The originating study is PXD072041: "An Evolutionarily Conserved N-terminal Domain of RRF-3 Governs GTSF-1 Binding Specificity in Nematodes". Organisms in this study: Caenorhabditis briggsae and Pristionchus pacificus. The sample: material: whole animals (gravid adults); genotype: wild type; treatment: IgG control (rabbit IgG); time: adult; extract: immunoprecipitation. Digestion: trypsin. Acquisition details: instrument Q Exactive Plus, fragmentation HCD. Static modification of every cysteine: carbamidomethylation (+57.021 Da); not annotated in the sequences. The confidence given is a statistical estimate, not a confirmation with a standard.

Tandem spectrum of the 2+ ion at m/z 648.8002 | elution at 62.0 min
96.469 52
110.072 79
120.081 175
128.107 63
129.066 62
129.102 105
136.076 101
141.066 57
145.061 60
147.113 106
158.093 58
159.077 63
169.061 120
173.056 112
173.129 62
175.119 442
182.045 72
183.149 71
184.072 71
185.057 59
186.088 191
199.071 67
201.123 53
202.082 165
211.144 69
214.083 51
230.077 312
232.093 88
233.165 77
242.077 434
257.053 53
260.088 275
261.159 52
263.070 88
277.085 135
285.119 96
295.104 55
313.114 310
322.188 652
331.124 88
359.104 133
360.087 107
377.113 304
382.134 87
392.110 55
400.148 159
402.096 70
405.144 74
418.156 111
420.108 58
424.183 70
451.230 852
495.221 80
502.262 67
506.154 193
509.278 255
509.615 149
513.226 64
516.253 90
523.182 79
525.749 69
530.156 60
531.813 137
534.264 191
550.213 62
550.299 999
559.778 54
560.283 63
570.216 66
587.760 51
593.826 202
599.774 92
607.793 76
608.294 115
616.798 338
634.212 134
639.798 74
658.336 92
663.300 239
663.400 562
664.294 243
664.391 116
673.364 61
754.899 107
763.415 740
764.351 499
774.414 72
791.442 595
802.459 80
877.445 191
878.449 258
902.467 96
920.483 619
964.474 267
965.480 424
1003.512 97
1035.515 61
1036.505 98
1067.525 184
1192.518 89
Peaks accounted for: 175.119: y1 +R; 322.188: y2 +F; 451.230: y3 +E; 550.299: y4 +V; 791.442: y6 +QI; 920.483: y7 +E; 1067.525: y8 +M(+15.99); 534.264: y8^2; 230.077: b2 +ND; 377.113: b3 +M(+15.99); 506.154: b4 +E; 634.212: b5 +Q; 158.093: y1-17; 774.414: y6-17; 902.467: y7-18; 502.262: y8-64^2; 525.749: y8-17^2; 313.114: b3-64; 359.104: b3-18; 360.087: b3-17; 570.216: b5-64; 202.082: a2; 616.798: p-64^2; 639.798: p-18^2; 392.110: internal-DM(+15.99)E; 405.144: internal-M(+15.99)EQ; 120.081: F immonium
Possible identities: {"NDM(+15.99)EQIVEFR": "99%"}
Mods: oxidation on M3 | Formula: C54H85N15O20S | Calculated mass: 1295.5816 Da | Matched intensity: 43% | Cleavages seen: 8 of 9 | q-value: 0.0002 | Order taken from the database: N1-D2